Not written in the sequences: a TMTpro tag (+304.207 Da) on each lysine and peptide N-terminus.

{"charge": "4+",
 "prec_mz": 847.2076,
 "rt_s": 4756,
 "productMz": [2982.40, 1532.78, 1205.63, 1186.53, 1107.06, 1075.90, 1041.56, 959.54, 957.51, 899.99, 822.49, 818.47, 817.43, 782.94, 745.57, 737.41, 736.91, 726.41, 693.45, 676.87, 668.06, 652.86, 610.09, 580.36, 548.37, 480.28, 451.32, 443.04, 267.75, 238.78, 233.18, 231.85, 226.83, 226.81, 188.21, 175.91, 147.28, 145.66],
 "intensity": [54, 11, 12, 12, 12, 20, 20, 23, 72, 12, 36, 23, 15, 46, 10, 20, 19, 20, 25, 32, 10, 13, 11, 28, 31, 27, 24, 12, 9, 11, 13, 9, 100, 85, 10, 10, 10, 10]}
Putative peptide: NGEAEKDVIAYDPAMTLHELEK
Probability: 99%
Alternative assignments: -
PTMs: only the fixed ones
Matched intensity: 51%
Backbone bonds with an ion: 13 of 21
Observed mass: 3384.801 Da
Order not fixed by the main ion series: N1-D7, P13-A14, T16-L17
Interpreted peaks: 451.32 y1 | 480.28 y5^2+ | 580.36 y2 | 652.86 y8^2+ | 676.87 b7^2+ | 693.45 y3 | 726.41 b8^2+ | 736.91 y10^2+ | 737.41 y10^2+ iso1 | 782.94 b9^2+ | 818.47 b10^2+ | 822.49 y4 | 899.99 b11^2+ | 957.51 b12^2+ | 959.54 y5 | 1041.56 b14^2+ | 1107.06 b15^2+ | 1205.63 b17-NH3^2+

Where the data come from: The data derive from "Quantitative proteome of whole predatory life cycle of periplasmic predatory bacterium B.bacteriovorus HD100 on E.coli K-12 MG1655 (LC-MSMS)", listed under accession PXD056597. This sample is of Bdellovibrio bacteriovorus HD100 origin. Conditions of this sample: strain: HD100 and K-12 MG1655; material: cell pellet; genotype: wild type; medium: Ca/HEPES buffer. Cleaved with trypsin. Instrument: Orbitrap Fusion Lumos.